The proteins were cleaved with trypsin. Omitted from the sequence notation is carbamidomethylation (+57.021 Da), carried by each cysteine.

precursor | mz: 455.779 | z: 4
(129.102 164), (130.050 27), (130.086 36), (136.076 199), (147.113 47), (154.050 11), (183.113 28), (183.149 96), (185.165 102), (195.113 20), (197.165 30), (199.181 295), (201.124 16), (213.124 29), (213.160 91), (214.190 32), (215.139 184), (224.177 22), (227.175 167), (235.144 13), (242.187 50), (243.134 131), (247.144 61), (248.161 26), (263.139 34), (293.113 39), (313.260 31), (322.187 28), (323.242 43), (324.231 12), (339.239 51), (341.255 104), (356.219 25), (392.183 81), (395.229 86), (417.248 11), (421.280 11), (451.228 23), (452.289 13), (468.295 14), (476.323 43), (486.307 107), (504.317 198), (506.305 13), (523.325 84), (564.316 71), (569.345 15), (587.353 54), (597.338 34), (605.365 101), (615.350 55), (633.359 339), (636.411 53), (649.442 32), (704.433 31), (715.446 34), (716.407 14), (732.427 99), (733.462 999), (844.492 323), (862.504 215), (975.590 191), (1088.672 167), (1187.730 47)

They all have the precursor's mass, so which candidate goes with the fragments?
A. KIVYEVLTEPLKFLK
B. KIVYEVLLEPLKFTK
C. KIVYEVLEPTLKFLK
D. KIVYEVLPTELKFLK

KIVYEVLLEPLKFTK, option B.

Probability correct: 99%
Assigned peaks:
y1-H2O: 129.102
y1-NH3: 130.086
immonium Y: 136.076
y1: 147.113
internal-IV-CO: 185.165
internal-LL-CO: 199.181
internal-IV: 213.160
a2: 214.190
internal-LE-CO: 215.139
b2-H2O: 224.177
internal-LL: 227.175
internal-VY-CO: 235.144
b2: 242.187
internal-LE: 243.134
y2: 248.161
internal-VY: 263.139
internal-YE: 293.113
a3: 313.260
b3-H2O: 323.242
b3-NH3: 324.231
internal-PLK: 339.239
b3: 341.255
internal-LLE: 356.219
internal-VYE: 392.183
y3: 395.229
a4: 476.323
b4-H2O: 486.307
b4: 504.317
y4: 523.325
internal-PLKFT: 587.353
a5: 605.365
b5-H2O: 615.350
b5: 633.359
y5: 636.411
b12-H2O++: 704.433
y6-H2O: 715.446
b6: 732.427
y6: 733.462
y7-H2O: 844.492
y7: 862.504
y8: 975.590
y9: 1088.672
y10: 1187.730